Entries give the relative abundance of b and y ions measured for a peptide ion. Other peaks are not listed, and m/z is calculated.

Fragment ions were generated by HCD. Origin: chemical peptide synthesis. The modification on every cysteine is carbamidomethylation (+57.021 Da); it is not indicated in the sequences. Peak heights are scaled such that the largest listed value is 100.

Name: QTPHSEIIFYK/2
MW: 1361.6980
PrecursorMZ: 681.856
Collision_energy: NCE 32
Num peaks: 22
147.113 78 y1
230.114 26 b2
310.176 97 y2
397.196 3 b7++
453.738 3 b8++
457.245 61 y3
464.225 2 b4
518.777 85 y8++
567.303 100 y9++
570.329 22 y4
617.827 5 y10++
680.300 7 b6
683.413 14 y5
793.384 16 b7
812.455 13 y6
899.487 76 y7
906.468 14 b8
1036.546 48 y8
1053.536 8 b9
1133.599 79 y9
1216.600 4 b10
1234.647 2 y10

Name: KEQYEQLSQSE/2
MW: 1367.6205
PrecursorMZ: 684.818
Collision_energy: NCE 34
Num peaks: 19
148.060 58 y1
235.092 100 y2
258.145 8 b2
339.658 6 b5++
363.151 10 y3
386.203 19 b3
403.688 9 b6++
450.183 7 y4
460.230 3 b7++
503.746 8 b8++
549.267 14 b4
563.267 2 y5
567.775 2 b9++
611.291 4 b10++
678.309 26 b5
806.368 47 b6
919.452 31 b7
1006.484 12 b8
1134.543 7 b9

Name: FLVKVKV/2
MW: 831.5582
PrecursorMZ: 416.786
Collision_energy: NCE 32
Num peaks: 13
118.086 20 y1
246.181 67 y2
261.160 55 b2
286.710 6 y5++
343.252 19 y6++
345.250 40 y3
360.228 9 b3
473.345 57 y4
488.323 4 b4
572.413 100 y5
587.392 14 b5
685.497 27 y6
715.487 1 b6

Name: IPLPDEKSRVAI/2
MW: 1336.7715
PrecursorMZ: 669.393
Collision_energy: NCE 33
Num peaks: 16
132.102 2 y1
211.144 44 b2
324.228 6 b3
401.743 3 y7++
459.256 4 y8++
507.783 61 y9++
545.341 6 y5
564.325 9 y10++
603.846 2 b11++
612.851 19 y11++
673.436 6 y6
802.478 19 y7
917.505 9 y8
1014.558 100 y9
1127.642 19 y10
1224.695 9 y11

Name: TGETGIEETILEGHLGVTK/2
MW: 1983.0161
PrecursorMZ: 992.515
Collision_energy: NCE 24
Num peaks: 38
147.113 6 y1
159.076 4 b2
288.119 16 b3
347.229 5 y3
389.167 12 b4
404.250 35 y4
446.188 23 b5
517.334 19 y5
559.272 42 b6
654.393 17 y6
688.315 20 b7
711.415 67 y7
713.383 6 y13++
769.925 9 y14++
798.436 27 y15++
817.357 19 b8
840.457 51 y8
848.959 67 y16++
913.481 18 y17++
918.405 21 b9
919.463 11 b18++
941.991 4 y18++
953.541 96 y9
1031.489 19 b10
1066.625 37 y10
1144.573 19 b11
1167.673 55 y11
1273.616 16 b12
1296.716 49 y12
1330.637 3 b13
1425.758 100 y13
1467.696 13 b14
1538.842 8 y14
1580.780 15 b15
1595.864 20 y15
1637.802 4 b16
1736.870 21 b17
1837.918 3 b18

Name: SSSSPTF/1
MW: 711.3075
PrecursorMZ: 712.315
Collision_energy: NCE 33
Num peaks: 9
166.086 3 y1
175.071 14 b2
262.103 2 b3
267.134 36 y2
349.135 3 b4
364.187 100 y3
446.188 2 b5
451.219 9 y4
547.236 1 b6

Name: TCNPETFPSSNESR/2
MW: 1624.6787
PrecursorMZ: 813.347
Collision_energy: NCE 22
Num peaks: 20
262.086 47 b2
262.151 4 y2
376.129 27 b3
391.194 1 y3
473.181 1 b4
505.237 2 y4
592.269 2 y5
602.224 8 b5
625.786 20 y11++
679.301 4 y6
682.807 36 y12++
703.272 12 b6
762.823 3 y13++
776.353 100 y7
850.340 27 b7
923.422 30 y8
1024.469 16 y9
1153.512 5 y10
1250.565 63 y11
1364.608 23 y12

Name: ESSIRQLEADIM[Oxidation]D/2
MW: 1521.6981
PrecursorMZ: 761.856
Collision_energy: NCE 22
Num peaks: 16
217.082 3 b2
281.080 100 y2
394.164 22 y3
509.191 18 y4
565.278 18 b10++
580.228 17 y5
621.820 17 b11++
695.338 64 b12++
701.358 6 b6
709.271 11 y6
814.442 17 b7
943.484 24 b8
1014.521 26 b9
1106.515 4 y9
1129.548 27 b10
1242.632 59 b11

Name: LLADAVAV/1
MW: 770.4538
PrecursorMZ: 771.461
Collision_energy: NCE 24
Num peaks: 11
189.123 1 y2
227.175 3 b2
288.192 1 y3
298.213 3 b3
359.229 2 y4
413.239 15 b4
474.256 3 y5
484.277 41 b5
545.293 4 y6
583.345 100 b6
654.382 51 b7

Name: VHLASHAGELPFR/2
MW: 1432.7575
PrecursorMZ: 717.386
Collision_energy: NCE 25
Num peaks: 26
175.119 8 y1
237.135 100 b2
322.187 4 y2
350.219 74 b3
419.240 25 y3
421.256 29 b4
463.746 2 y8++
507.262 3 y9++
508.288 14 b5
532.324 23 y4
542.780 3 y10++
599.322 67 y11++
645.347 13 b6
661.367 4 y5
667.852 66 y12++
716.384 22 b7
718.388 34 y6
773.405 3 b8
789.425 29 y7
902.448 14 b9
926.484 27 y8
1013.516 40 y9
1015.532 12 b10
1084.553 57 y10
1197.637 58 y11
1259.653 2 b12

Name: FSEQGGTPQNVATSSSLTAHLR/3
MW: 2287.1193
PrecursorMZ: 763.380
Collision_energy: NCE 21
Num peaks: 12
235.108 6 b2
364.150 11 b3
492.209 17 b4
549.230 6 b5
707.299 17 b7
791.421 100 y15++
841.945 17 y16++
870.455 28 y17++
898.966 67 y18++
962.995 22 y19++
1027.517 6 y20++
1143.612 6 y11

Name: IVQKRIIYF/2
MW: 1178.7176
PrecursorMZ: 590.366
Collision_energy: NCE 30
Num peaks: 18
166.086 22 y1
213.160 51 b2
329.150 69 y2
341.218 9 b3
369.753 11 b6++
426.295 21 b7++
442.234 3 y3
484.290 51 y7++
507.827 38 b8++
533.824 62 y8++
625.414 10 b5
711.419 19 y5
738.498 26 b6
839.514 42 y6
851.583 54 b7
967.572 100 y7
1014.646 8 b8
1066.641 13 y8

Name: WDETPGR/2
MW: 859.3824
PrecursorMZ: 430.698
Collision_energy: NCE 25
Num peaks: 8
175.119 4 y1
232.140 4 y2
302.114 17 b2
329.193 68 y3
430.241 55 y4
532.204 1 b4
559.283 79 y5
674.310 100 y6